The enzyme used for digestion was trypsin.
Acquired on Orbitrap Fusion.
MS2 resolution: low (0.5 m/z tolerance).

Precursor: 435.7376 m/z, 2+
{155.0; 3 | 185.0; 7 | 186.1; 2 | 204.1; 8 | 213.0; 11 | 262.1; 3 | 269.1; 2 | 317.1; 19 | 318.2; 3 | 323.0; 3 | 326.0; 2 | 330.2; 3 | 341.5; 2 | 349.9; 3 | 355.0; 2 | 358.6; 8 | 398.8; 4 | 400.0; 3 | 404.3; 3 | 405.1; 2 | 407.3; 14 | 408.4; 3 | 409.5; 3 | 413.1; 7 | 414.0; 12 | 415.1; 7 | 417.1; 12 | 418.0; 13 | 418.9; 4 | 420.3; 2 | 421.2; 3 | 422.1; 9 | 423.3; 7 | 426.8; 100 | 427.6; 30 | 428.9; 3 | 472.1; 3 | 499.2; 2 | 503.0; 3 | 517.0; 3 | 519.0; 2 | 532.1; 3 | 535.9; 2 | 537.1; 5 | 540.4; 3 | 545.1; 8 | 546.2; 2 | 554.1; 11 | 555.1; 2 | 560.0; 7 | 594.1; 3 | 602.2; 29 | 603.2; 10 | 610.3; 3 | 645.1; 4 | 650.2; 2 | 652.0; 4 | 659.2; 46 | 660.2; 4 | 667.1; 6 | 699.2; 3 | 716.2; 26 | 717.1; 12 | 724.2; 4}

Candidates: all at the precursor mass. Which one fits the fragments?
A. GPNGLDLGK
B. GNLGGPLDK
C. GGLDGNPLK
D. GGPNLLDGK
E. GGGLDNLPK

Selected: A, GPNGLDLGK. b and y ions matched in the spectrum: 13 for A, 7 for B, 3 for C, 8 for D and 5 for E.

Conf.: very strong
Peaks accounted for:
155.0  b2+
204.1  y2+
317.1  y3+
326.0  b4+
407.3  y8++
414.0  y4-H2O+
422.1  b5-NH3+
426.8  precursor-H2O++
537.1  b6-NH3+
545.1  y5+
546.2  y5+ iso1
554.1  b6+
555.1  b6+ iso1
602.2  y6+
603.2  y6+ iso1
650.2  b7-NH3+
699.2  y7-NH3+
716.2  y7+
717.1  y7+ iso1
724.2  b8+